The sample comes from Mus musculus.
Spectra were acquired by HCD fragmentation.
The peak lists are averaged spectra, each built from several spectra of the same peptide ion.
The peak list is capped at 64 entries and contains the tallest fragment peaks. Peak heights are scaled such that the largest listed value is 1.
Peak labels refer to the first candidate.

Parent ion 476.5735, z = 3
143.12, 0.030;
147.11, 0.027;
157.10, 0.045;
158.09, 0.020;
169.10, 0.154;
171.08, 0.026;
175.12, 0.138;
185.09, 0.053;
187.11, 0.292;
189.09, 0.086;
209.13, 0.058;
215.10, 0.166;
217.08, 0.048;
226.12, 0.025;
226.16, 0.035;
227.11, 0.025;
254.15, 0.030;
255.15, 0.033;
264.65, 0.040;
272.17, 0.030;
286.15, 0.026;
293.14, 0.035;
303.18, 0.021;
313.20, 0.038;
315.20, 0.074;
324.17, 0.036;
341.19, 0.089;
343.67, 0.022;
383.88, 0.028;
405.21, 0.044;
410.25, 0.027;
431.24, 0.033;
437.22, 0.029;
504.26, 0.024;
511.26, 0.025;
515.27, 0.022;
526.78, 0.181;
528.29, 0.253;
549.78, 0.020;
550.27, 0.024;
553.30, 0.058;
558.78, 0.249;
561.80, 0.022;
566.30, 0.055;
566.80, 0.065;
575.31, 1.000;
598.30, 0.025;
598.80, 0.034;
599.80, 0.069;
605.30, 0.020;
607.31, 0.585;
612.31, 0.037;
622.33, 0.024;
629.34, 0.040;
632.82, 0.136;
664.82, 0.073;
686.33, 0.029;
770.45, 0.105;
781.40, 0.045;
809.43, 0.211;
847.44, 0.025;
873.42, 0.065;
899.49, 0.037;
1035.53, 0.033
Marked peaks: 157.10 int(PS-CO) | 158.09 y1-NH3 | 175.12 y1 | 185.09 int(PS) | 187.11 a2 | 215.10 b2 | 226.12 int(PQ) | 264.65 y4++ | 286.15 y2-NH3 | 303.18 y2 | 341.19 int(PSR) | 405.21 y10+++ | 431.24 y3 | 437.22 y7++ | 511.26 y4-NH3 | 515.27 y8++ | 526.78 y9-CH4SO++ | 528.29 y4 | 549.78 y9-H2O++ | 550.27 y9-NH3++ | 558.78 y9++ | 575.31 y10-CH4SO++ | 598.30 y10-H2O++ | 598.80 y10-NH3++ | 607.31 y10++ | 612.31 y5-NH3 | 629.34 y5 | 632.82 y11-CH4SO++ | 664.82 y11++ | 686.33 int(PSRPM[Oxidation]T) | 809.43 y7-CH4SO | 873.42 y7
Candidates, best first:
1. VDPSRPM[Oxidation]TPQQR (prob. 0.99)
Elemental formula: C58H98N20O20S | Calculated mass: 1426.6987 Da | Intensity explained: 74% | From protein: Adipocyte enhancer-binding protein 1 (Aebp1, Q640N1) | Residues: 996-1007 | Stretches of unproven order: P6-M7